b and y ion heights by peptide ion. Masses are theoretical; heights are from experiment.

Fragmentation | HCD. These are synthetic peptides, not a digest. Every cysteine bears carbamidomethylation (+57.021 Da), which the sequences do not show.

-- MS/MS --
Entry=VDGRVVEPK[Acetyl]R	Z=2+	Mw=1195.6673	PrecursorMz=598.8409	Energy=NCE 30
Peak m/z | norm. int. | annotation
175.1190 | 4 | y1
428.2252 | 1 | b4
442.2773 | 8 | y3
491.7932 | 100 | y8++
670.3882 | 3 | y5
755.4046 | 7 | b7
769.4567 | 3 | y6
1022.5629 | 3 | b9

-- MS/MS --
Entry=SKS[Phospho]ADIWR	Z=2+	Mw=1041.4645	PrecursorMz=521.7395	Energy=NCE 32
Peak m/z | norm. int. | annotation
175.1190 | 42 | y1
216.1343 | 100 | b2
361.1983 | 22 | y2
383.1326 | 3 | b3
474.2823 | 50 | y3
478.2235 | 14 | y7++
569.1967 | 7 | b5
589.3093 | 30 | y4
660.3464 | 85 | y5
682.2808 | 3 | b6
827.3447 | 47 | y6

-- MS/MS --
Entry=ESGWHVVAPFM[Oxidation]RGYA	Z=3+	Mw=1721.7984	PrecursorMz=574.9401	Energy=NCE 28
Peak m/z | norm. int. | annotation
217.0819 | 2 | b2
253.1183 | 2 | y2
398.1928 | 3 | b7++
429.2024 | 100 | y7++
433.7114 | 1 | b8++
464.7209 | 13 | y8++
466.2408 | 3 | y4
482.2378 | 1 | b9++
597.2416 | 4 | b5
613.2762 | 19 | y5
632.3188 | 2 | y11++
753.8692 | 5 | y13++
760.3447 | 23 | y6
795.3784 | 7 | b7
797.3852 | 6 | y14++
817.3826 | 2 | b14++
857.3975 | 51 | y7
866.4155 | 13 | b8
928.4346 | 11 | y8
1027.5029 | 4 | y9

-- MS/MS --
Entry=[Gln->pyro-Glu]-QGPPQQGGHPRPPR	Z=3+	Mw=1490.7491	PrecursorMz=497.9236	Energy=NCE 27
Peak m/z | norm. int. | annotation
266.1135 | 35 | b3
311.6928 | 19 | y5++
363.1663 | 7 | b4
369.2245 | 3 | y3
408.7330 | 12 | y7++
437.2437 | 96 | y8++
491.2249 | 16 | b5
501.2730 | 100 | y9++
562.2732 | 1 | b11++
565.3023 | 41 | y10++
613.8287 | 97 | y11++
619.2834 | 5 | b6
662.3551 | 1 | y12++
676.3049 | 2 | b7
870.3853 | 3 | b9

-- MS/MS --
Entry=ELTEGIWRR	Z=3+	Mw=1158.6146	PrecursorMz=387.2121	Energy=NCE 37
Peak m/z | norm. int. | annotation
166.1137 | 1 | y2++
175.1190 | 71 | y1
243.1339 | 2 | b2
259.1533 | 11 | y3++
315.6954 | 8 | y4++
331.2201 | 3 | y2
344.2061 | 100 | y5++
408.7274 | 47 | y6++
459.2512 | 62 | y7++
515.7933 | 3 | y8++
517.2994 | 8 | y3
643.3297 | 2 | b6
687.4049 | 5 | y5
816.4475 | 1 | y6

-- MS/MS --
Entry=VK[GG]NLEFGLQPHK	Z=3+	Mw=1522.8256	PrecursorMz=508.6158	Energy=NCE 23
Peak m/z | norm. int. | annotation
147.1128 | 7 | y1
284.1717 | 1 | y2
311.6872 | 1 | y5++
340.1979 | 6 | y6++
342.2136 | 3 | b2
349.6952 | 5 | b5++
381.2245 | 14 | y3
413.7321 | 17 | y7++
423.2294 | 1 | b6++
451.7402 | 3 | b7++
456.2565 | 3 | b3
478.2534 | 3 | y8++
508.2822 | 45 | b8++
509.2831 | 100 | y4
569.3406 | 9 | b4
591.8170 | 10 | y10++
622.3671 | 5 | y5
679.3886 | 20 | y6
689.3673 | 7 | b11++
698.3832 | 22 | b5
712.8859 | 5 | y11++
826.4570 | 16 | y7
845.4516 | 2 | b6
902.4730 | 8 | b7
955.4996 | 2 | y8
1015.5571 | 2 | b8

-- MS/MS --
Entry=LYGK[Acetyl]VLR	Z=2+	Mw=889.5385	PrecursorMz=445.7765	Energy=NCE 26
Peak m/z | norm. int. | annotation
175.1190 | 5 | y1
277.1547 | 13 | b2
288.2030 | 4 | y2
307.7029 | 2 | y5++
334.1761 | 1 | b3
387.2714 | 8 | y3
389.2345 | 14 | y6++
504.2816 | 1 | b4
557.3770 | 4 | y4
614.3984 | 100 | y5
777.4617 | 25 | y6

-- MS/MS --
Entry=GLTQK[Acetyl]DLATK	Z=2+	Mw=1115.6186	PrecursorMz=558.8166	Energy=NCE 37
Peak m/z | norm. int. | annotation
147.1128 | 34 | y1
171.1128 | 46 | b2
248.1605 | 48 | y2
272.1605 | 10 | b3
319.1976 | 40 | y3
359.2107 | 2 | y6++
400.2191 | 12 | b4
423.2400 | 10 | y7++
432.2816 | 42 | y4
473.7638 | 7 | y8++
547.3086 | 51 | y5
570.3246 | 2 | b5
717.4141 | 100 | y6
845.4727 | 31 | y7
946.5204 | 52 | y8

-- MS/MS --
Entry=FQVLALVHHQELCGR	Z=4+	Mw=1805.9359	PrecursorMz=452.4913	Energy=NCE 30
Peak m/z | norm. int. | annotation
175.1190 | 6 | y1
196.5892 | 2 | y3++
232.1404 | 14 | y2
253.1312 | 2 | y4++
276.1343 | 53 | b2
375.2027 | 16 | b3
392.1711 | 45 | y3
416.8804 | 7 | y10+++
440.5594 | 8 | y11+++
450.2112 | 37 | y7++
488.2867 | 2 | b4
505.2551 | 28 | y4
518.7407 | 74 | y8++
559.3239 | 6 | b5
568.2749 | 38 | y9++
624.8170 | 42 | y10++
634.2977 | 17 | y5
660.3355 | 100 | y11++
716.8775 | 47 | y12++
762.3563 | 32 | y6
899.4152 | 41 | y7
1036.4741 | 10 | y8

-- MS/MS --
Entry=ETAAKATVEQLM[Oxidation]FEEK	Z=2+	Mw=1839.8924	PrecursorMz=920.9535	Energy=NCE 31
Peak m/z | norm. int. | annotation
147.1128 | 20 | y1
231.0975 | 21 | b2
276.1554 | 44 | y2
302.1347 | 100 | b3
373.1718 | 58 | b4
405.1980 | 12 | y3
501.2667 | 18 | b5
552.2664 | 77 | y4
572.3038 | 68 | b6
635.3052 | 12 | y10++
673.3515 | 21 | b7
699.3018 | 21 | y5
812.3859 | 16 | y6
940.4445 | 16 | y7
1069.4871 | 63 | y8
1168.5554 | 42 | y9
1269.6031 | 66 | y10
1340.6403 | 91 | y11